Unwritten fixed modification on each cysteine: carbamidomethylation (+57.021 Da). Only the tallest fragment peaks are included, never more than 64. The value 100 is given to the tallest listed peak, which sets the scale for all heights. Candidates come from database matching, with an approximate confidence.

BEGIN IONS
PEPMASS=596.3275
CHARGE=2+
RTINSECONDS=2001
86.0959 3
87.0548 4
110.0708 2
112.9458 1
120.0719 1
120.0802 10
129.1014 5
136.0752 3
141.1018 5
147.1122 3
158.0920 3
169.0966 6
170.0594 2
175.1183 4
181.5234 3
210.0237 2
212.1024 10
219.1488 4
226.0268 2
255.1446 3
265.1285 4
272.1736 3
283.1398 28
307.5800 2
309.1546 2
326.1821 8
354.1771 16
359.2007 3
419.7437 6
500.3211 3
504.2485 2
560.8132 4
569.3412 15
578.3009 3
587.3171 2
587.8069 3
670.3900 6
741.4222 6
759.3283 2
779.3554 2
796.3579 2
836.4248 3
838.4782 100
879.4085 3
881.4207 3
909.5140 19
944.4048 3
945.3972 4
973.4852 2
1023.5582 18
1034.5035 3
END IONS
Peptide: APNAPATPISPR [confident]
Formula: C52H86N16O16 | Theoretical neutral mass: 1190.6408 Da | Precursor error: -0.3 ppm | Species: Toxoplasma gondii | Residues whose order the peaks leave open: P8-I9
Fragment annotation:
mz,ion
838.4782,y8
283.1398,b3
909.5140,y9
1023.5582,y10
354.1771,b4
569.3412,y5
212.1024,internal PN
326.1821,a4
670.3900,y6
741.4222,y7
419.7437,y8++
169.0966,b2
141.1018,a2
87.0548,immonium N
175.1183,y1
560.8132,y11++
265.1285,b3-H2O
359.2007,y3
255.1446,a3
86.0959,immonium L/I
158.0920,y1-NH3
272.1736,y2
587.8069,precursor-NH3++
587.3171,precursor-H2O++
504.2485,b6-H2O

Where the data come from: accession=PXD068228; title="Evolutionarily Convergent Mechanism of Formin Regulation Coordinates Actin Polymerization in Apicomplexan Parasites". The origin of the sample is Toxoplasma gondii ME49. The study asks how formin 1 (FRM1) in Toxoplasma gondii is positioned at the parasite apex and regulated during the switch from intracellular replication to motility. Proteins bound to beads, likely co-purifying with FRM1, were identified by mass spectrometry; this revealed a complex with a protein methyltransferase. Conditions of this sample: strain: ME49; extract: in-gel tryptic digest. The peptides come from proteins digested with trypsin. Spectrometer: Orbitrap Eclipse.